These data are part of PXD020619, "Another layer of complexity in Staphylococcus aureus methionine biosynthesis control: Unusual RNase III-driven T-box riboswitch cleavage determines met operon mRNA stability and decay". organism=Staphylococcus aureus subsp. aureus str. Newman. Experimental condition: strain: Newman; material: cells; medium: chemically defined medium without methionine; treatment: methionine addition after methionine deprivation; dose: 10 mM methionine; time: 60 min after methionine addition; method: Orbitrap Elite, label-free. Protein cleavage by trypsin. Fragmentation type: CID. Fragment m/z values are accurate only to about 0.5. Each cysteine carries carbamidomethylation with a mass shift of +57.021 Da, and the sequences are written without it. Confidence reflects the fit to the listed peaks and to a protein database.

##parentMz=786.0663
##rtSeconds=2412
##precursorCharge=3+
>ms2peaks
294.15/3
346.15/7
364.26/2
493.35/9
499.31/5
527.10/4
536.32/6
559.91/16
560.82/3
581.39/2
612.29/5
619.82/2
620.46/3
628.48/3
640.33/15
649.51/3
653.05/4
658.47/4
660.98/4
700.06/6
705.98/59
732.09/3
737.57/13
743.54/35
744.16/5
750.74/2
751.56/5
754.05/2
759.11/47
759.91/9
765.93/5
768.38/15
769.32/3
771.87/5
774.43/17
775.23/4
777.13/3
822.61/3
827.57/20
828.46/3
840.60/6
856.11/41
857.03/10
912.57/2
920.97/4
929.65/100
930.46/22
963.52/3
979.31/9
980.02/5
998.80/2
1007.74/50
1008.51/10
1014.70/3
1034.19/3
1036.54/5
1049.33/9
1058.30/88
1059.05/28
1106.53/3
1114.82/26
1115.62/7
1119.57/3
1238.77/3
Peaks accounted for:
y17++: 929.65
y20++: 1058.30
y20+++: 705.98
y19++: 1007.74
y14++: 759.11
y16++: 856.11
y21+++: 743.54
y21++: 1114.82
y15++: 827.57
y10++: 559.91
y21-H2O+++: 737.57
y18++ or b18++: 979.31
y20-H2O++ or y20-NH3++: 1049.33
b8: 840.60
b10: 1036.54
b5: 499.31
y12++: 660.98
b12: 1238.77
b19++: 1014.70
ID: KLTGVFGHPVSDRENSMTAGPR
Conf.: secure, 99%
Mods: none | Molecular formula: C100H162N32O32S | Precursor mass error: +0.7 ppm | Explained intensity: 67% | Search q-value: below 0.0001 | Order not shown by the fragments: G4-V5, P9-V10, S11-D12, R13-A19, G20-R22